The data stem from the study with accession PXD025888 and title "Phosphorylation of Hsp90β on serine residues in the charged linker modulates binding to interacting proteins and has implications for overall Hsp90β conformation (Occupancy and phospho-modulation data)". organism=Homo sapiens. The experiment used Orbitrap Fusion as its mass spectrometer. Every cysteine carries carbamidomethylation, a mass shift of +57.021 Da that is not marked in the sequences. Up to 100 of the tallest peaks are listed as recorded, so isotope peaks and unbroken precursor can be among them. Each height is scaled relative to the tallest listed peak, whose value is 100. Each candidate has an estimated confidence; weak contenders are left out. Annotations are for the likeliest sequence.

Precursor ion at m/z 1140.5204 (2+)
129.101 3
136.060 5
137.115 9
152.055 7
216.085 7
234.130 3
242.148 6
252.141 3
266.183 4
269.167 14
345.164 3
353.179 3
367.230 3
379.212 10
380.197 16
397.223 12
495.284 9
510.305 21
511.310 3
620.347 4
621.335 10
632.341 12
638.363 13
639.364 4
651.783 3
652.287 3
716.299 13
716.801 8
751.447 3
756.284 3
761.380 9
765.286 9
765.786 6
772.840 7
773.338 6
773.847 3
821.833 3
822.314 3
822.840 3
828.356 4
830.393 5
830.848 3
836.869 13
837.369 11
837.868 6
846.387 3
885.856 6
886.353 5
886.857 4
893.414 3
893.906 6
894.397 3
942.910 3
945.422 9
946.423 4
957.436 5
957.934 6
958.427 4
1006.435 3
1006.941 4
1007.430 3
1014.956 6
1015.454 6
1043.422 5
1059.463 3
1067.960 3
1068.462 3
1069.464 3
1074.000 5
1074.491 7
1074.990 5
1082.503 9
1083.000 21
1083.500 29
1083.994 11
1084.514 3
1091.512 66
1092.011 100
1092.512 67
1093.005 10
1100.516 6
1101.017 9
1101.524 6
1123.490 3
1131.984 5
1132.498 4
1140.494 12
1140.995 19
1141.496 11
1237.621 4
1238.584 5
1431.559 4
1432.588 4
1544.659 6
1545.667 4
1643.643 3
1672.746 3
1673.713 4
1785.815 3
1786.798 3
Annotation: 269.167 [y2 +NK[Label:13C(6)15N(2)]], 397.223 [y3 +Q], 510.305 [y4 +I], 638.363 [y5 +Q], 751.447 [y6 +I], 1237.621 [y10], 266.183 [b2 +R[Label:13C(6)15N(4)]V], 367.230 [b3 +T], 495.284 [b4 +Q], 632.341 [b5 +H], 761.380 [b6 +E], 1043.422 [b8 +S[Phospho]D], 765.286 [b12(2+)], 821.833 [b13(2+) +I], 885.856 [b14(2+) +Q], 1006.435 [b16(2+) +IQ], 137.115 [y1-18], 252.141 [y2-17], 379.212 [y3-18], 380.197 [y3-17], 621.335 [y5-17], 830.393 [b7-98], 945.422 [b8-98], 1059.463 [b9-98], 651.783 [b11-98(2+)], 716.299 [b12-98(2+)], 756.284 [b12-18(2+)], 1544.659 [b13-98], 772.840 [b13-98(2+)], 1672.746 [b14-98], 836.869 [b14-98(2+)], 1785.815 [b15-98], 893.414 [b15-98(2+)], 1091.512 [precursor-98(2+)], 1131.984 [precursor-17(2+)], 1140.494 [precursor(2+)], 242.148 [internal IQ], 511.310 [y4 isotope], 639.364 [y5 isotope], 652.287 [b11-98(2+) isotope], 716.801 [b12-98(2+) isotope], 765.786 [b12(2+) isotope], 773.338 [b13-98(2+) isotope], 773.847 [b13-98(2+) 2nd isotope], 837.369 [b14-98(2+) isotope], 837.868 [b14-98(2+) 2nd isotope], 886.353 [b14(2+) isotope], 886.857 [b14(2+) 2nd isotope], 893.906 [b15-98(2+) isotope], 894.397 [b15-98(2+) 2nd isotope], 946.423 [b8-98 isotope], 1006.941 [b16(2+) isotope], 1007.430 [b16(2+) 2nd isotope], 1092.011 [precursor-98(2+) isotope], 1092.512 [precursor-98(2+) 2nd isotope], 1093.005 [precursor-98(2+) 3rd isotope], 1132.498 [precursor-17(2+) isotope], 1140.995 [precursor(2+) isotope], 1141.496 [precursor(2+) 2nd isotope], 1545.667 [b13-98 isotope], 1786.798 [b15-98 isotope]
Assignment: R[Label:13C(6)15N(4)]VTQHES[Phospho]DNENEIQIQNK[Label:13C(6)15N(2)]
Assignment confidence: confident
Calculated mass: 2279.0298 Da; Bond coverage: 11 of 17; From protein: Zinc finger MYM-type protein 4 (ZMYM4, Q5VZL5); Protein positions: 116-133; Order not shown by the fragments: R1-V2, S7-D8, N9-E12, N17-K18